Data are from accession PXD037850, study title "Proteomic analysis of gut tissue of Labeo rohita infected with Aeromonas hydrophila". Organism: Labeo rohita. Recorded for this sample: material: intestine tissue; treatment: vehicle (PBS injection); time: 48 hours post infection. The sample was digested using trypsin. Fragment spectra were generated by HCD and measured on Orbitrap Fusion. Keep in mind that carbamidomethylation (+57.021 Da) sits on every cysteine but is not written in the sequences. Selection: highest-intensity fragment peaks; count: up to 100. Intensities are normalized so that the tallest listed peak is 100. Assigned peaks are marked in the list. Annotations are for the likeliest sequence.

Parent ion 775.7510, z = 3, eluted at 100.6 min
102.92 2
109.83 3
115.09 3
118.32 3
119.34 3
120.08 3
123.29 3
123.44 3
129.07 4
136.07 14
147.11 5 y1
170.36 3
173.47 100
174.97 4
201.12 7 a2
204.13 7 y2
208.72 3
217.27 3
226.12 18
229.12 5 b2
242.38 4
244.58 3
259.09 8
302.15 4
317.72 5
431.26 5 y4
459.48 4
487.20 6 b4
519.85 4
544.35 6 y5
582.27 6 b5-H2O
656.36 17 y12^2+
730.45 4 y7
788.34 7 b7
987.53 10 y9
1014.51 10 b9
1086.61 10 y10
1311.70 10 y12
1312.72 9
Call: EVEEIGMLLPQVEQSVLNLGK - 0.99
Precursor error: +0.6 ppm; Intensity explained: 35%; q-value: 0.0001; Protein's organism: Labeo rohita; Observed mass: 2324.231 Da